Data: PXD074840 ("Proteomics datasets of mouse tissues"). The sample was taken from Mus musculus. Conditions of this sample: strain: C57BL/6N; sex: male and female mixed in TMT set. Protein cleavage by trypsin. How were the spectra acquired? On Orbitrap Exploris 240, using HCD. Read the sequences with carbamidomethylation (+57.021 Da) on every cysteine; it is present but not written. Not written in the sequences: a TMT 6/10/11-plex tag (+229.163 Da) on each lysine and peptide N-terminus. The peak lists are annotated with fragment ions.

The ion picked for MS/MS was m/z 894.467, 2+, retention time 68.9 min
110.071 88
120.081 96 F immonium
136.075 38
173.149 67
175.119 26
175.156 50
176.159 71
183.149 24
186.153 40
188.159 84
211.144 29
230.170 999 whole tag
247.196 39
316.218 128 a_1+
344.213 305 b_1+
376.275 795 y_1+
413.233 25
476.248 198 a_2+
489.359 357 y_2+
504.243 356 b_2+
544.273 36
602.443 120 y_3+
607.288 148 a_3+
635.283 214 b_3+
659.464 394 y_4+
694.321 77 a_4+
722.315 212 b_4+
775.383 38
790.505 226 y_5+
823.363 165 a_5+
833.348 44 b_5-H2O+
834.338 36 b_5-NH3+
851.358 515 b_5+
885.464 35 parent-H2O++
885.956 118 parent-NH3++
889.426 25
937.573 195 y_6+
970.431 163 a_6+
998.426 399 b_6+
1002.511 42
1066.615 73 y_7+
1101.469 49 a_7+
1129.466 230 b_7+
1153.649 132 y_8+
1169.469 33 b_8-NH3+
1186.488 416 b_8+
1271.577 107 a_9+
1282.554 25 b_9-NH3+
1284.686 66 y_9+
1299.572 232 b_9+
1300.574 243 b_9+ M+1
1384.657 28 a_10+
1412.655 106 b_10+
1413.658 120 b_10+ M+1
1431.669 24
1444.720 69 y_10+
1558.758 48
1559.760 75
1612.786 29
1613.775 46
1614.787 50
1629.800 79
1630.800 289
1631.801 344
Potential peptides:
#1 NCMSEFMGLIK (near certain)
Modifications: only the fixed ones | Cleavages seen: 10 of 10 | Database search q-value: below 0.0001 | Protein: Homogentisate 1,2-dioxygenase (Hgd, O09173) | Taxon: Mus musculus